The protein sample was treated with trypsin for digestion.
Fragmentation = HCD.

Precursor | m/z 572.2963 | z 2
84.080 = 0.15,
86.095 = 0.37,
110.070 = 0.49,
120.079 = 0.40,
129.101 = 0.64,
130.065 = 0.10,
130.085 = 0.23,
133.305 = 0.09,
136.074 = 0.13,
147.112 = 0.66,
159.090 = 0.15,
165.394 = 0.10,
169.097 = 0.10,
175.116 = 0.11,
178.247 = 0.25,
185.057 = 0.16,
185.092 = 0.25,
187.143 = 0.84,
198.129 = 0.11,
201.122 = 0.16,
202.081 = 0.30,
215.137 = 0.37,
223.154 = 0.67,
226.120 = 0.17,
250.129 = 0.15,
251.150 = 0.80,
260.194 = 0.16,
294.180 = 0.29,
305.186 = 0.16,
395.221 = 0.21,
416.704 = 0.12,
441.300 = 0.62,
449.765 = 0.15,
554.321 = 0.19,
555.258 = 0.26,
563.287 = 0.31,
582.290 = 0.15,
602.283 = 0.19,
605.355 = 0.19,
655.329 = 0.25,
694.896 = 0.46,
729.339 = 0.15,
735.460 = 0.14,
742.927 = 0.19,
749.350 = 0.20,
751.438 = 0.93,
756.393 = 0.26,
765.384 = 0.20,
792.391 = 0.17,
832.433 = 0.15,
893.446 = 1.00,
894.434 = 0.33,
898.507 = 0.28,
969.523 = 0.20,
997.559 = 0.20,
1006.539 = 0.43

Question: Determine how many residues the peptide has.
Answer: 9 amino acid residues.

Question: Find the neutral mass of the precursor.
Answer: The value is 1142.578 Da, the product of (m/z − 1.00728) and 2.

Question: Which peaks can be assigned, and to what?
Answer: {"84.080": "Imm-K-NH3", "86.095": "Imm-L/I", "110.070": "Imm-H", "120.079": "Imm-F", "129.101": "y1-H2O", "130.085": "y1-NH3", "136.074": "Imm-Y", "147.112": "y1", "187.143": "internal-LT-CO", "215.137": "internal-LT", "223.154": "a2", "251.150": "b2", "294.180": "y2", "395.221": "y3", "416.704": "b7-H2O++", "563.287": "p-H2O++", "602.283": "b5", "749.350": "b6", "792.391": "y6", "893.446": "y7", "1006.539": "y8"}

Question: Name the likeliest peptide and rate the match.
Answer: HLTSYFTFK (0.99)

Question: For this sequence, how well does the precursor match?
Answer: From the calculated m/z, 572.2953, an error of +1.7 ppm follows.

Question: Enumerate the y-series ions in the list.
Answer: y1, y2, y3, y6, y7 and y8.

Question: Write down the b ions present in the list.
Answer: b2, b5 and b6.

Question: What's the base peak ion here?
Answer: That peak, m/z 893.446, is y7: the last 7 residues (TSYFTFK), charge 1+.